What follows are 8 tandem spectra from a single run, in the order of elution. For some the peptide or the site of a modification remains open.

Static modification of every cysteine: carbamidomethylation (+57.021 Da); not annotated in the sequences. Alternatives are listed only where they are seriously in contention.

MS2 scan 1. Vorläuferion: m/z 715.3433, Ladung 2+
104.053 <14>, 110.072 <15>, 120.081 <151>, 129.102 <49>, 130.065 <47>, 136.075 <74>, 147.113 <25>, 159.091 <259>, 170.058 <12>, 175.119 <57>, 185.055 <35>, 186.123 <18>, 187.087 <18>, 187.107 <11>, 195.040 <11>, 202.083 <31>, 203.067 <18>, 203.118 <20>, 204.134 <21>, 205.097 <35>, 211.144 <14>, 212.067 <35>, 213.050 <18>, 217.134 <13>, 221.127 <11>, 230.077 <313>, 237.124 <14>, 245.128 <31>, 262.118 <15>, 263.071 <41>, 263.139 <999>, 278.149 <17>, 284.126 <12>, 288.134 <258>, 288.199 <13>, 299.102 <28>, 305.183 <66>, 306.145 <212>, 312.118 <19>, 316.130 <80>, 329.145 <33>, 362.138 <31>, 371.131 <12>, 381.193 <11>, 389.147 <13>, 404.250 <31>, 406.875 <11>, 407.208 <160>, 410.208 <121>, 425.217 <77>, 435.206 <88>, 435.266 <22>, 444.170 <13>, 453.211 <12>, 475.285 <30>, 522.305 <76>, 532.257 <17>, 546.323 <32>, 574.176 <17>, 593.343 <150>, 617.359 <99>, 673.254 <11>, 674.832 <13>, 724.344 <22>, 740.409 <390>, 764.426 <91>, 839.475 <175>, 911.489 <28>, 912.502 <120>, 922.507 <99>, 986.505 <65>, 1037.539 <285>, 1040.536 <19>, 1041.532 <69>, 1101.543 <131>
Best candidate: NN(deam)VDM(ox)VFASFIR
Assignment confidence: likely
Close rivals: N(deam)NVDM(ox)VFASFIR (unlikely)
The fragments leave the site open.
Observed mass: 1428.672 Da
Assignments, assuming the first:
* 104.053 = immonium M
* 120.081 = immonium F
* 175.119 = y1
* 202.083 = a2
* 212.067 = b2-H2O
* 213.050 = b2-NH3
* 230.077 = b2
* 288.134 = internal FAS-H2O
* 288.199 = y2
* 306.145 = internal FAS
* 312.118 = b3-NH3
* 329.145 = b3
* 362.138 = internal VDM(ox)
* 435.266 = y3
* 444.170 = b4
* 453.211 = internal FASF
* 522.305 = y4
* 574.176 = b5-NH3
* 593.343 = y5
* 673.254 = b6-NH3
* 740.409 = y6
* 839.475 = y7
* 922.507 = y8-CH4SO
* 986.505 = y8
* 1037.539 = y9-CH4SO
* 1101.543 = y9

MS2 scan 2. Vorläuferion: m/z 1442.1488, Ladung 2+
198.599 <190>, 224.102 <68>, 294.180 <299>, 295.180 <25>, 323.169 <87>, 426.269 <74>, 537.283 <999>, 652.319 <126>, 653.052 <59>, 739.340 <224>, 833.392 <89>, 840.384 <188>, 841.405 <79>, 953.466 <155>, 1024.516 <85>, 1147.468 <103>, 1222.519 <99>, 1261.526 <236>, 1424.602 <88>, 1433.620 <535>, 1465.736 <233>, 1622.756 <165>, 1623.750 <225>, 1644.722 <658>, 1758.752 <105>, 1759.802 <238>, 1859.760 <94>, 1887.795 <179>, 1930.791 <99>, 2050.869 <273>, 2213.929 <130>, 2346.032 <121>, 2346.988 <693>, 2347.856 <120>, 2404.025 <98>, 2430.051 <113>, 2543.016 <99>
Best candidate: GPSVLSEYYENPEETAAALTSDGWFK and a sodium ion in place of a proton (+21.982 Da), position not fixed by the fragments
Assignment confidence: possible
Observed mass: 2882.283 Da
Assignments:
* 224.102 = b3-H2O
* 294.180 = y2
* 323.169 = b4-H2O
* 537.283 = y4
* 652.319 = y5
* 739.340 = y6
* 833.392 = b8
* 840.384 = y7
* 953.466 = y8
* 1024.516 = y9
* 1147.468 = b10
* 1261.526 = b11
* 1433.620 = precursor-NH3++
* 1622.756 = y15
* 1623.750 = y15 M+1
* 1859.760 = b17
* 1887.795 = y17
* 1930.791 = b18
* 2050.869 = y18
* 2213.929 = y19
* 2346.988 = b22
* 2404.025 = b23
* 2430.051 = y21

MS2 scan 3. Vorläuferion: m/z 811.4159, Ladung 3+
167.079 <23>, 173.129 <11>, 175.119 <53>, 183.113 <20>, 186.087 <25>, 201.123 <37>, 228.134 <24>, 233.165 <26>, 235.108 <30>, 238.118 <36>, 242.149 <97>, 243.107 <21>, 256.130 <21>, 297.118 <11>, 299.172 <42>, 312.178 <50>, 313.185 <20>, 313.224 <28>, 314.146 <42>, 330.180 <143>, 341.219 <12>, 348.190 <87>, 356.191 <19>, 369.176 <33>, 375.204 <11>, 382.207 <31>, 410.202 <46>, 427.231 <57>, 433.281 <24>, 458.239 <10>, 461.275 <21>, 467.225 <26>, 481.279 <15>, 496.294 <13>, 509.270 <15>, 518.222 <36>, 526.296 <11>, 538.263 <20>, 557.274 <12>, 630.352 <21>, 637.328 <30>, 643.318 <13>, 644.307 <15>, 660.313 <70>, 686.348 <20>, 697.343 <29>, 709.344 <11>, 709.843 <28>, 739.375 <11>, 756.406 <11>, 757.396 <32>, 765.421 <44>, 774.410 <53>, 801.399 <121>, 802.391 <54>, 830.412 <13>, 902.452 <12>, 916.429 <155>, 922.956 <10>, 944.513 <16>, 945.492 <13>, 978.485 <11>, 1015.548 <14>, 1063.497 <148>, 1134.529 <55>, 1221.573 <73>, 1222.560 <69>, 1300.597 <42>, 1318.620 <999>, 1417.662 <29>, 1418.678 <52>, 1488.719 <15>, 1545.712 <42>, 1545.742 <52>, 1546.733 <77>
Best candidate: LSFLQNAIGAVPSAFDSW(diox)LAHR
Assignment confidence: probable
Error: -1.1 ppm | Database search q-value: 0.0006 | Observed mass: 2431.226 Da
Assignments:
* 173.129 = a2
* 175.119 = y1
* 183.113 = b2-H2O
* 186.087 = internal NA
* 201.123 = b2
* 228.134 = internal GAV
* 235.108 = internal SF
* 238.118 = internal PSA-H2O
* 242.149 = internal LQ
* 243.107 = internal QN
* 256.130 = internal PSA
* 299.172 = internal NAI
* 312.178 = y2
* 313.185 = internal AIGA
* 314.146 = internal QNA
* 330.180 = b3-H2O
* 341.219 = internal IGAV
* 348.190 = b3
* 356.191 = internal LQN
* 427.231 = internal LQNA
* 433.281 = a4
* 461.275 = b4
* 496.294 = y4
* 518.222 = internal PSAFD
* 686.348 = b6-NH3
* 697.343 = y5-NH3
* 709.344 = y12++
* 756.406 = b7-H2O
* 757.396 = b7-NH3
* 774.410 = b7
* 801.399 = y6
* 916.429 = y7
* 944.513 = b9
* 1015.548 = b10
* 1063.497 = y8
* 1134.529 = y9
* 1221.573 = y10
* 1300.597 = y11-H2O
* 1318.620 = y11
* 1417.662 = y12
* 1488.719 = y13
* 1545.742 = y14
* 1546.733 = y14 M+1

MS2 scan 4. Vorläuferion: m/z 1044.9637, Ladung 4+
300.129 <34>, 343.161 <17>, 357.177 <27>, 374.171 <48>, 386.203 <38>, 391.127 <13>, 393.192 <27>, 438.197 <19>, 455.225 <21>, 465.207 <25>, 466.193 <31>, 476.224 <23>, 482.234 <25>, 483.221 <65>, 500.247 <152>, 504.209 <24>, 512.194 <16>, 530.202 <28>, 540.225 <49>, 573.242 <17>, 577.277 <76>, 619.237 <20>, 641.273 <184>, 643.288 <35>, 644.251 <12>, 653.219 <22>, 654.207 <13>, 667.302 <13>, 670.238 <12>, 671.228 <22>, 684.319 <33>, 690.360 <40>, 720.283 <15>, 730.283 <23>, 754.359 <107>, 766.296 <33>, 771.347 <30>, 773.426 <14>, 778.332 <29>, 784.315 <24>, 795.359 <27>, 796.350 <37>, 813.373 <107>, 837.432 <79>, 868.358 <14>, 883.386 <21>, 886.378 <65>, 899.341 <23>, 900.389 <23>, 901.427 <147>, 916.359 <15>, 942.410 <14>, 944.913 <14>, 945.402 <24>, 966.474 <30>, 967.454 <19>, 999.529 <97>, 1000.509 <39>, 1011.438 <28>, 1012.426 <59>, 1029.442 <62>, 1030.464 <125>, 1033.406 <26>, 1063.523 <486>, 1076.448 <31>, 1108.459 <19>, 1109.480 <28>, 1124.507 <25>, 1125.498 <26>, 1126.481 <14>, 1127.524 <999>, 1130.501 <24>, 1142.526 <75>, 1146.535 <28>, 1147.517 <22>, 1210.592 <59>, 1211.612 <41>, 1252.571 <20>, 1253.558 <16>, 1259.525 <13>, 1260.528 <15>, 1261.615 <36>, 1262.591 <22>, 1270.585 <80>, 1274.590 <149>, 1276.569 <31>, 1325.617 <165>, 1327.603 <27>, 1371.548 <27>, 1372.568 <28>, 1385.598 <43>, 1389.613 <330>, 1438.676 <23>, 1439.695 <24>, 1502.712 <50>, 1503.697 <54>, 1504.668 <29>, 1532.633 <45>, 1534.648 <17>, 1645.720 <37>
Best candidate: SLGQNPSESELQDM(ox)INEVDADNNGTIDFPEFLTMM(diox)AR
Assignment confidence: possible
Close rivals: SLGQNPSESELQDM(ox)INEVDADNNGTIDFPEFLTM(diox)MAR (possible)
The fragments leave the site open.
Observed mass: 4175.826 Da
Assignments, assuming the first:
* 300.129 = internal GQN
* 343.161 = internal NEV
* 357.177 = internal LQD
* 374.171 = internal FPE
* 386.203 = b4
* 391.127 = internal QDM(ox)
* 482.234 = b5-H2O
* 483.221 = b5-NH3
* 500.247 = b5
* 504.209 = internal LQDM(ox)
* 540.225 = y4
* 641.273 = y5
* 643.288 = internal PSESEL
* 667.302 = b7-NH3
* 684.319 = b7
* 754.359 = y6
* 795.359 = b8-H2O
* 796.350 = b8-NH3
* 813.373 = b8
* 883.386 = b9-NH3
* 900.389 = b9
* 901.427 = y7
* 1011.438 = b10-H2O
* 1012.426 = b10-NH3
* 1029.442 = b10
* 1030.464 = y8
* 1124.507 = b11-H2O
* 1125.498 = b11-NH3
* 1127.524 = y9
* 1142.526 = b11
* 1252.571 = b12-H2O
* 1253.558 = b12-NH3
* 1270.585 = b12
* 1274.590 = y10
* 1372.568 = y11-NH3
* 1385.598 = b13
* 1389.613 = y11
* 1502.712 = y12
* 1532.633 = b14
* 1645.720 = b15

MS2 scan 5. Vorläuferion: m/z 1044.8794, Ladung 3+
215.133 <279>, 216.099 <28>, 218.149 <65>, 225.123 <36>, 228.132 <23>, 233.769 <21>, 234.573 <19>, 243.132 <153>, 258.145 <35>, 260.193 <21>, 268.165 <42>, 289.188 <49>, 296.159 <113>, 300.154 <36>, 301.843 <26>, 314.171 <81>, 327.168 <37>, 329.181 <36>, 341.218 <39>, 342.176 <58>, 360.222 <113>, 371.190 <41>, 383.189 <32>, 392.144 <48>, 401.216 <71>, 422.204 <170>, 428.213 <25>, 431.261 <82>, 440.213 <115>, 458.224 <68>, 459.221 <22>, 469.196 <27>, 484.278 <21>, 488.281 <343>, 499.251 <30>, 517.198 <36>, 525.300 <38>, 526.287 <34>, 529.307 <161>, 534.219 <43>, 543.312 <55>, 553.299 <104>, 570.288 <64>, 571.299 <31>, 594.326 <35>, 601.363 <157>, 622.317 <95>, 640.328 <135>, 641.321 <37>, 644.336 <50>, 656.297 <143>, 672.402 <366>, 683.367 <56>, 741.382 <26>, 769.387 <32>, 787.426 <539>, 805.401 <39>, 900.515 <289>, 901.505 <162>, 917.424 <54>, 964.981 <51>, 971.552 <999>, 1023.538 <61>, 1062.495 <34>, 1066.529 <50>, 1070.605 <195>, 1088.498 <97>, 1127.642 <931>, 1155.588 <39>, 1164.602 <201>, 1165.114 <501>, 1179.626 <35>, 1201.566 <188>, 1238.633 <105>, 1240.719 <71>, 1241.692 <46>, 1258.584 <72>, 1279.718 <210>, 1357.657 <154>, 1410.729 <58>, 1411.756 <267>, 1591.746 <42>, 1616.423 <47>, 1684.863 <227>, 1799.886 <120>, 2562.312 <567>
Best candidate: ELASGLSFPVGFKN(deam)GTDGNLGVAIDAIGAAAAK
Assignment confidence: likely
Close rivals: ELASGLSFPVGFKNGTDGN(deam)LGVAIDAIGAAAAK (unlikely)
Observed mass: 3131.616 Da
Assignments, assuming the first:
* 216.099 = internal ASG
* 218.149 = y2
* 225.123 = b2-H2O
* 228.132 = internal NL
* 243.132 = b2
* 258.145 = internal SGL
* 289.188 = y3
* 296.159 = b3-H2O
* 300.154 = internal AID
* 314.171 = b3
* 329.181 = internal LASG
* 341.218 = internal LGVA
* 342.176 = internal GNLG
* 360.222 = y4
* 371.190 = internal AIDA
* 383.189 = b4-H2O
* 401.216 = internal FPVG
* 431.261 = y5
* 440.213 = b5-H2O
* 458.224 = b5
* 488.281 = y6
* 529.307 = internal PVGFK
* 543.312 = a6
* 553.299 = b6-H2O
* 571.299 = b6
* 601.363 = y7
* 640.328 = b7-H2O
* 644.336 = internal PVGFKN(deam)
* 672.402 = y8
* 787.426 = y9
* 805.401 = b8
* 900.515 = y10
* 971.552 = y11
* 1070.605 = y12
* 1127.642 = y13
* 1155.588 = y25-H2O++
* 1164.602 = y25++
* 1165.114 = y25++ M+1
* 1240.719 = y14
* 1684.863 = y19
* 1799.886 = y20
* 2562.312 = y27

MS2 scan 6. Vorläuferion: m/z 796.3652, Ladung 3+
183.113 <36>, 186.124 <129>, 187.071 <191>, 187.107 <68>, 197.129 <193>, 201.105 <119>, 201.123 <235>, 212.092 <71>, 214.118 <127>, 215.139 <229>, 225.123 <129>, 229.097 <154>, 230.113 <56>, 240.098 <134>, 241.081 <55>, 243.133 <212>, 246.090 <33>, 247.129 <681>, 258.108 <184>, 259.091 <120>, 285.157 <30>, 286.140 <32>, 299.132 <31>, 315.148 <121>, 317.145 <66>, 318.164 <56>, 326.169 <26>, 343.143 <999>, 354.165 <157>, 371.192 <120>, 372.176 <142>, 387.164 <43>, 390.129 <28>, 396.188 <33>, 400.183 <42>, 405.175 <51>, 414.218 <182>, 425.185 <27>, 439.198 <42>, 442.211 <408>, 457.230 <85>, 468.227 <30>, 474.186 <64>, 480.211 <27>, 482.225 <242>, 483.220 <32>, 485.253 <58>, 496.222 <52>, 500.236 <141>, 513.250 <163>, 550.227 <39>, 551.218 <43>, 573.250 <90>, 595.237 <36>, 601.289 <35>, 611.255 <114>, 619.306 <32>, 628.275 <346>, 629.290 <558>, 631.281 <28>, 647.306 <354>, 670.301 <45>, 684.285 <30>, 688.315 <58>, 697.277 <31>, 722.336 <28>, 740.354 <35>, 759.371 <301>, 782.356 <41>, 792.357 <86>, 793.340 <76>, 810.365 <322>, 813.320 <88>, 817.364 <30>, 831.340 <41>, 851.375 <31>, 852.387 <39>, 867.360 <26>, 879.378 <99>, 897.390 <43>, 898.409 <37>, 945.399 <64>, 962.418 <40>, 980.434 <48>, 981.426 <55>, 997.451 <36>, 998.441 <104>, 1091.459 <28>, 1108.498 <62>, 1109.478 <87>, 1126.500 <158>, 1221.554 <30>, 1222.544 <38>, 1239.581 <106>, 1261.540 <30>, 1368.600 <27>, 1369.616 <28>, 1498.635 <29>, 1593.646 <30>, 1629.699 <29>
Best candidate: EIEQFYSTQIEEMPMNVADL
Assignment confidence: confident
Error: +1.2 ppm | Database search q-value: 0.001 | Observed mass: 2386.074 Da
Assignments:
* 186.124 = internal NV-CO
* 187.071 = internal AD
* 214.118 = internal NV
* 215.139 = a2
* 225.123 = b2-H2O
* 230.113 = internal TQ
* 240.098 = internal EQ-H2O
* 241.081 = internal EE-H2O
* 243.133 = b2
* 246.090 = internal MN
* 247.129 = y2
* 258.108 = internal EQ
* 259.091 = internal EE
* 285.157 = internal NVA
* 286.140 = internal VAD
* 299.132 = internal STQ-H2O
* 317.145 = internal STQ
* 318.164 = y3
* 343.143 = internal PMN
* 354.165 = b3-H2O
* 371.192 = internal IEQ
* 372.176 = b3
* 387.164 = internal EQF-H2O
* 390.129 = internal EEM
* 400.183 = internal NVAD
* 405.175 = internal EQF
* 439.198 = internal QFY
* 442.211 = internal PMNV
* 474.186 = internal MPMN
* 480.211 = internal YSTQ
* 482.225 = b4-H2O
* 500.236 = b4
* 513.250 = internal PMNVA
* 619.306 = a5
* 628.275 = internal PMNVAD
* 629.290 = b5-H2O
* 647.306 = b5
* 759.371 = y7
* 792.357 = b6-H2O
* 793.340 = b6-NH3
* 810.365 = b6
* 879.378 = b7-H2O
* 897.390 = b7
* 980.434 = b8-H2O
* 981.426 = b8-NH3
* 998.441 = b8
* 1108.498 = b9-H2O
* 1109.478 = b9-NH3
* 1126.500 = b9
* 1221.554 = b10-H2O
* 1222.544 = b10-NH3
* 1239.581 = b10

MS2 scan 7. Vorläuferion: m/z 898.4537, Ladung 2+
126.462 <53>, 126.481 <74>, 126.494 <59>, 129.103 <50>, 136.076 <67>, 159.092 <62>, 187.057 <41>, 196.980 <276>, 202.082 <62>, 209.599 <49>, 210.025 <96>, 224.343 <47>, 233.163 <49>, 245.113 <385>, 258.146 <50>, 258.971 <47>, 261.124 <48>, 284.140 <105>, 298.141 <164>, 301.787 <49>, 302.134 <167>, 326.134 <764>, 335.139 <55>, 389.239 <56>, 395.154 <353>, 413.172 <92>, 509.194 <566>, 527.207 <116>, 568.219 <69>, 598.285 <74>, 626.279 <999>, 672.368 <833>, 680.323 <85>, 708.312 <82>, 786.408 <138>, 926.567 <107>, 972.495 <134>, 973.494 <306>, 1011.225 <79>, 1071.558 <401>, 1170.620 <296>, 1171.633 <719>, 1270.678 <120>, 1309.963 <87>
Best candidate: DN(-nh3)LSNVVVWNPWIEK
Assignment confidence: likely
Observed mass: 1794.893 Da
Assignments:
* 129.103 = y1-H2O
* 159.092 = immonium W
* 202.082 = internal SN
* 258.146 = y2-H2O
* 284.140 = internal PW
* 298.141 = a3
* 326.134 = b3
* 389.239 = y3
* 395.154 = b4-H2O
* 413.172 = b4
* 509.194 = b5-H2O
* 527.207 = b5
* 598.285 = a6
* 626.279 = b6
* 672.368 = y5
* 708.312 = b7-NH3
* 786.408 = y6
* 972.495 = y7
* 1071.558 = y8
* 1170.620 = y9

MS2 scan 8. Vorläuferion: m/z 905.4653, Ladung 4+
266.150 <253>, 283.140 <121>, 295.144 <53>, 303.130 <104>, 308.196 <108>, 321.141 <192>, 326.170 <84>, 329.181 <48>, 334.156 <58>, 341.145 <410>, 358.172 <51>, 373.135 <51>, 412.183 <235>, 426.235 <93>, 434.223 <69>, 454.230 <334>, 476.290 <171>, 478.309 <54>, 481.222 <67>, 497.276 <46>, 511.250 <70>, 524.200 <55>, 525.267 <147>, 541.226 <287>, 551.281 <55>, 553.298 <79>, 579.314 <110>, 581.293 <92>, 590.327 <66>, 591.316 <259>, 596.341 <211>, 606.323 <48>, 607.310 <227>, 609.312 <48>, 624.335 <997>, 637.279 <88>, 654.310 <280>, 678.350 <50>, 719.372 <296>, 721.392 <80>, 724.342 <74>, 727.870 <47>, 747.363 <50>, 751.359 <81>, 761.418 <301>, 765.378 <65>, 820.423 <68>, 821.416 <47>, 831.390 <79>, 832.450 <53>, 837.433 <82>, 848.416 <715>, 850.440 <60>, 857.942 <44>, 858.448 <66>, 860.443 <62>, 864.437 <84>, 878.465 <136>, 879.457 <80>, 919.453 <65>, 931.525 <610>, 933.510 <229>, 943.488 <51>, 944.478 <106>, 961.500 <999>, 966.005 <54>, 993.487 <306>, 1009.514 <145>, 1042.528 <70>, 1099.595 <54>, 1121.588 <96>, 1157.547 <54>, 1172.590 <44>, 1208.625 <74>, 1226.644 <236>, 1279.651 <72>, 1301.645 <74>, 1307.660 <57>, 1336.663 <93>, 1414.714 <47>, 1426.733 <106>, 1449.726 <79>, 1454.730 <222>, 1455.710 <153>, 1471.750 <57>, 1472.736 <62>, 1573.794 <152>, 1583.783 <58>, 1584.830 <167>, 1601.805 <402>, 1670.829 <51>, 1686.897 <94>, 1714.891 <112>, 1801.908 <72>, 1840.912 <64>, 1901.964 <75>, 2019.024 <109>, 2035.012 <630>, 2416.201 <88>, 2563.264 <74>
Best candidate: VAPDQLPPLPANEELPPAPIDSSIDKWFFISGAS
Assignment confidence: probable
Error: +0.8 ppm | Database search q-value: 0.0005 | Observed mass: 3617.832 Da
Assignments:
* 266.150 = internal PPA
* 283.140 = internal PAN
* 303.130 = y4-H2O
* 308.196 = internal LPP
* 321.141 = y4
* 326.170 = internal PID
* 329.181 = internal ISGA
* 341.145 = internal PDQ
* 373.135 = internal NEE
* 412.183 = internal APDQ
* 434.223 = y5
* 454.230 = internal PDQL
* 476.290 = internal PPLPA
* 481.222 = internal WFF
* 511.250 = b5
* 541.226 = internal PANEE
* 551.281 = internal PDQLP
* 581.293 = y6
* 590.327 = internal PPLPAN
* 591.316 = internal PPAPID
* 596.341 = a6
* 606.323 = b6-H2O
* 607.310 = b6-NH3
* 624.335 = b6
* 654.310 = internal PANEEL
* 721.392 = b7
* 931.525 = b9
* 1042.528 = y9
* 1157.547 = y10
* 1449.726 = y27++
* 1454.730 = b14-NH3
* 1471.750 = b14
* 1584.830 = b15
* 1840.912 = y17
* 2035.012 = y19

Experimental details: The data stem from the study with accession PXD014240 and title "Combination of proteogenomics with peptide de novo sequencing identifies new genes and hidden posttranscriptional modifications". This sample is of Sordaria macrospora origin. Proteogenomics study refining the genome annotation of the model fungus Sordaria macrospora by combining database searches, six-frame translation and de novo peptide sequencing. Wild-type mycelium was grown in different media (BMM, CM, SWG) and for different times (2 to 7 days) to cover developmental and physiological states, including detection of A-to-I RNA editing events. Mycelium ground in liquid nitrogen, buffer extraction, ethanol precipitation, trypsin or GluC digestion; fractionated peptides on Ultimate 3000 nanoLC with Q Exactive HF, or unfractionated on Orbitrap Fusion Lumos for label-free quantification and PRM; PEAKS searches. Experimental condition: strain: R19027 (wild type); genotype: wild type; genome: PRJNA391581; material: mycelium; time: 7 days; medium: BMM liquid medium; method: trypsin digestion, pH 8. Cleavage enzyme: trypsin.